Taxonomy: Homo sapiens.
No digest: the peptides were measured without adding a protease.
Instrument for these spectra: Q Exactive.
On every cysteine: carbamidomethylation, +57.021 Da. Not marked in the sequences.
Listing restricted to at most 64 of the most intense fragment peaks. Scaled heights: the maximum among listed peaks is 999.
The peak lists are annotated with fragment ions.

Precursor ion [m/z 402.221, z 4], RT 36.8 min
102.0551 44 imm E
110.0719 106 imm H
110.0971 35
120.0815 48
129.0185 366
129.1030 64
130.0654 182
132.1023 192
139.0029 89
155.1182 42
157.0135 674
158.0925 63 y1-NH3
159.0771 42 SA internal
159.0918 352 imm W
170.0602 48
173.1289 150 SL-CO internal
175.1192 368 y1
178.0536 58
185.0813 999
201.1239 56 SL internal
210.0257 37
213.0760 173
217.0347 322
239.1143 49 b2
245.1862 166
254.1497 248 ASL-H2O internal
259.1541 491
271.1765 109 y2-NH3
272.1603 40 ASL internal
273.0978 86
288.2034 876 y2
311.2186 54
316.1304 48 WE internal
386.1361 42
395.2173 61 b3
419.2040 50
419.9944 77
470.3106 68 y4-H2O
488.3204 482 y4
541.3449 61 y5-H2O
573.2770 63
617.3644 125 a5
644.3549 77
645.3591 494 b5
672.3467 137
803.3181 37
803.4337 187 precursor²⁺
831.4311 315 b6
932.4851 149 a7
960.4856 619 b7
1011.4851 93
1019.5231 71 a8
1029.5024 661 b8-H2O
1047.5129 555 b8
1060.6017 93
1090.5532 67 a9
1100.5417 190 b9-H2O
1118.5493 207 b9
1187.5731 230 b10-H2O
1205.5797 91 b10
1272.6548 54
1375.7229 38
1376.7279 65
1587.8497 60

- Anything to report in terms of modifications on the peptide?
  Negative.

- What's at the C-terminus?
  Arginine (R).

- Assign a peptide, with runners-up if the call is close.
  THRIHWESASLLR
Posterior probability: 0.99

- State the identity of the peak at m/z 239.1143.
  That's b2 at m/z 239.1143, in other words the first 2 residues (TH), charge 1+.

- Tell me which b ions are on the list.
  b2, b3, b5, b6, b7, b8, b9 and b10.